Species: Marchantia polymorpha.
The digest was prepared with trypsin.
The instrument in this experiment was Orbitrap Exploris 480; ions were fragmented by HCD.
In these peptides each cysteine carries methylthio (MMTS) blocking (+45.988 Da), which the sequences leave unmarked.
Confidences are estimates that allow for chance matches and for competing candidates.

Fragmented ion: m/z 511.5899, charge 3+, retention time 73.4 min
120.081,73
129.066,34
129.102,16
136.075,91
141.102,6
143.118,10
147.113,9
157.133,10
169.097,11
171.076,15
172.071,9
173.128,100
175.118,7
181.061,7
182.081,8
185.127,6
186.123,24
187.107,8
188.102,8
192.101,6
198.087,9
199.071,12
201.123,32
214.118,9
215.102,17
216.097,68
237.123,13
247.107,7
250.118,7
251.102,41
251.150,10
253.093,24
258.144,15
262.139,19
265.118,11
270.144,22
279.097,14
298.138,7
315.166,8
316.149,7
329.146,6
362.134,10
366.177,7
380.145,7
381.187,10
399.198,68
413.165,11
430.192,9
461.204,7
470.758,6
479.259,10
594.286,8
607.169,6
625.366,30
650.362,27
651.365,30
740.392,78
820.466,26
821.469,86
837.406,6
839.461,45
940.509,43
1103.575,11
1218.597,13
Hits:
1) TNVDYTVDLLHDK	99%
Elemental formula: C67H105N17O24
Theoretical neutral mass: 1531.7518 Da
Bond coverage: 10 of 12
Protein match: Uncharacterized protein (AXG93_399s1250, A0A176WL04)
Precursor neutral mass: 1531.748 Da
Ions assigned:
120.081,73 (none)
129.066,34 (none)
129.102,16 (y1-H2O)
136.075,91 (Y immonium)
141.102,6 (none)
143.118,10 (none)
147.113,9 (y1)
157.133,10 (none)
169.097,11 (none)
171.076,15 (none)
172.071,9 (none)
173.128,100 (internal TV-CO)
175.118,7 (none)
181.061,7 (none)
182.081,8 (none)
185.127,6 (none)
186.123,24 (internal NV-CO)
187.107,8 (internal VD-CO)
188.102,8 (a2)
192.101,6 (none)
198.087,9 (b2-H2O)
199.071,12 (b2-NH3)
201.123,32 (internal TV)
214.118,9 (internal NV)
215.102,17 (internal VD)
216.097,68 (b2)
237.123,13 (internal YT-CO)
247.107,7 (internal YT-H2O)
250.118,7 (none)
251.102,41 (internal DY-CO)
251.150,10 (internal LH)
253.093,24 (internal HD)
258.144,15 (none)
262.139,19 (y2)
265.118,11 (internal YT)
270.144,22 (none)
279.097,14 (internal DY)
298.138,7 (b3-NH3)
315.166,8 (b3)
316.149,7 (internal TVD)
329.146,6 (internal NVD)
362.134,10 (internal DYT-H2O)
366.177,7 (internal LHD)
380.145,7 (internal DYT)
381.187,10 (y3-H2O)
399.198,68 (y3)
413.165,11 (b4-NH3)
430.192,9 (b4)
461.204,7 (none)
470.758,6 (y8(2+))
479.259,10 (internal DLLH)
594.286,8 (none)
607.169,6 (none)
625.366,30 (y5)
650.362,27 (none)
651.365,30 (none)
740.392,78 (y6)
820.466,26 (none)
821.469,86 (none)
837.406,6 (none)
839.461,45 (y7)
940.509,43 (y8)
1103.575,11 (y9)
1218.597,13 (y10)